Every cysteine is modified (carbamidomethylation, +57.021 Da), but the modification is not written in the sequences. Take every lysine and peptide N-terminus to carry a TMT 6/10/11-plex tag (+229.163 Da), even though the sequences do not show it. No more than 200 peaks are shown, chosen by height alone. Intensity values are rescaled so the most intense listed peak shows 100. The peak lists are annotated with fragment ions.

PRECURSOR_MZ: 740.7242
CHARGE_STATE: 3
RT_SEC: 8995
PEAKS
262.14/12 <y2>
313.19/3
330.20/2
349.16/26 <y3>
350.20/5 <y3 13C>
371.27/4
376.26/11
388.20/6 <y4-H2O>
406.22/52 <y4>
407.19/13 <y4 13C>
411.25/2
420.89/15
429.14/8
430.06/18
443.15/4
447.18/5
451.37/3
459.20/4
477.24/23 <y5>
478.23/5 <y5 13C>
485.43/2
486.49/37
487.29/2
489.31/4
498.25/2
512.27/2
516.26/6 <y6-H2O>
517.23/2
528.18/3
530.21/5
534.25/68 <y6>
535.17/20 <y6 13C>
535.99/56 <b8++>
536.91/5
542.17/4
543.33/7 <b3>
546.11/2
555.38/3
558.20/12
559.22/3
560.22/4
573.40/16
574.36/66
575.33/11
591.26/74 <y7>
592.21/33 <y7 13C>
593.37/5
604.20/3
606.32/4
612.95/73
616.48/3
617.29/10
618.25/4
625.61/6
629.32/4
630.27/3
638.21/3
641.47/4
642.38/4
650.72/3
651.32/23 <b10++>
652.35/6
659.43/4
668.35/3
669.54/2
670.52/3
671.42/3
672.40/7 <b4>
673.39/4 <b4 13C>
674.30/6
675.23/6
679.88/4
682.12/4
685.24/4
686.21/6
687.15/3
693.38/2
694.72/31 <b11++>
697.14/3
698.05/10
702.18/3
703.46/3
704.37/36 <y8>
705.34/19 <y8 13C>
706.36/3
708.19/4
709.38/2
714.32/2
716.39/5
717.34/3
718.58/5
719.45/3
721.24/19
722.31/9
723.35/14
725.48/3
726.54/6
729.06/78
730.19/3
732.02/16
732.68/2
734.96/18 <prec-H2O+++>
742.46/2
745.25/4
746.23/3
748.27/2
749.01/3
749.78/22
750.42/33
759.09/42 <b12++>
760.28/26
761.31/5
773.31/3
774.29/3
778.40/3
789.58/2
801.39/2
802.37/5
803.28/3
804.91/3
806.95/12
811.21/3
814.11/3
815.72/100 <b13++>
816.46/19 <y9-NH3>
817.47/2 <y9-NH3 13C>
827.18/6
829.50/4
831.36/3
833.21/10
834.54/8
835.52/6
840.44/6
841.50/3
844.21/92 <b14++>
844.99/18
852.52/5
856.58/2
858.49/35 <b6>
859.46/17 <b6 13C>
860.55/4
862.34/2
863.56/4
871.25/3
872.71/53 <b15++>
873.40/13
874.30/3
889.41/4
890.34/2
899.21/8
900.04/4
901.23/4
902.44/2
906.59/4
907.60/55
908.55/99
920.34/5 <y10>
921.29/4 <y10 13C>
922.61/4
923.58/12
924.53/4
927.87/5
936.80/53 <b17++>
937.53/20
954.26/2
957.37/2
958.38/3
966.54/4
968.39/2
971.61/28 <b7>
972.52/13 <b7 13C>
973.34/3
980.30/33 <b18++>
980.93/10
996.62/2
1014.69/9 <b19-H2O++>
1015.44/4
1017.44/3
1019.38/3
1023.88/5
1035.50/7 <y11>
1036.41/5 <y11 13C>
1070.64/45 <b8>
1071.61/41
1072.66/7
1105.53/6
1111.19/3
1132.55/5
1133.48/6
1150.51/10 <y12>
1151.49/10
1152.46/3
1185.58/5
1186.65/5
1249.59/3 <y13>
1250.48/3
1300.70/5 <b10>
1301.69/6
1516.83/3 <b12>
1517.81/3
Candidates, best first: {"TVLESVLVDDSELGGAGSSR": 0.99}
Modified residues: only the fixed ones
Mass error: +1.1 ppm
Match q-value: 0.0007

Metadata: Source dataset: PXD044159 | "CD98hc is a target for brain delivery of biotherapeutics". Sample source (organism): Homo sapiens. Digestion enzyme: trypsin. Peptides were fragmented with CID and the spectra were recorded on Orbitrap Fusion. Low-resolution MS/MS; allow 0.5 m/z on fragment masses.